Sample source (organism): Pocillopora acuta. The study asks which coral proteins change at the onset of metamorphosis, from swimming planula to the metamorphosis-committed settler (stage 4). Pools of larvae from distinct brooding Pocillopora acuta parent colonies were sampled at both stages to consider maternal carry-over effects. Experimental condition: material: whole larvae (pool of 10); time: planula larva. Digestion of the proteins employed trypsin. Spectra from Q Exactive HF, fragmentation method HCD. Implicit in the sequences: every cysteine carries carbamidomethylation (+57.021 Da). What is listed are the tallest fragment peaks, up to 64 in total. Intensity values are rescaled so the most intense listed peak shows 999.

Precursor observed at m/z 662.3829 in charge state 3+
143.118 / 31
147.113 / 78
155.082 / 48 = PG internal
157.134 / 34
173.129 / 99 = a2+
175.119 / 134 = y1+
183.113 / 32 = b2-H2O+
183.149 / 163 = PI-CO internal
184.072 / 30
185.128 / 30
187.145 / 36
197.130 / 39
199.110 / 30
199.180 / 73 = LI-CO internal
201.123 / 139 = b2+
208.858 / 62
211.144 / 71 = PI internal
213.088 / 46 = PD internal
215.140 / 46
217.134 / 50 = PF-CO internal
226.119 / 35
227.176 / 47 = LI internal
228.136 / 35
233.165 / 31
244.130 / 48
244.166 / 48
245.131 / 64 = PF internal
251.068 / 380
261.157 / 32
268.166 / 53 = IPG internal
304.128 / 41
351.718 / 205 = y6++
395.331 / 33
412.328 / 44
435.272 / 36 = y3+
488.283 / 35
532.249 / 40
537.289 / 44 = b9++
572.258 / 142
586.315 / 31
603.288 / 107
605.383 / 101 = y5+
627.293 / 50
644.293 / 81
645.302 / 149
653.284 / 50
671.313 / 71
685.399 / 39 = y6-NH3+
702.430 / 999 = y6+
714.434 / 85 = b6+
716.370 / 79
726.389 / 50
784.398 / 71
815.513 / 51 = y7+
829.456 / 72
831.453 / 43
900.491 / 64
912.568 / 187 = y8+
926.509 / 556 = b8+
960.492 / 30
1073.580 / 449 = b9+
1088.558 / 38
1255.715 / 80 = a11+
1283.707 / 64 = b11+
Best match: SLIRPFPDFPIPGIIFR - 99%
Molecular formula: C98H149N23O21; Theoretical neutral mass: 1984.1298 Da; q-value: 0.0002; Observed mass: 1984.127 Da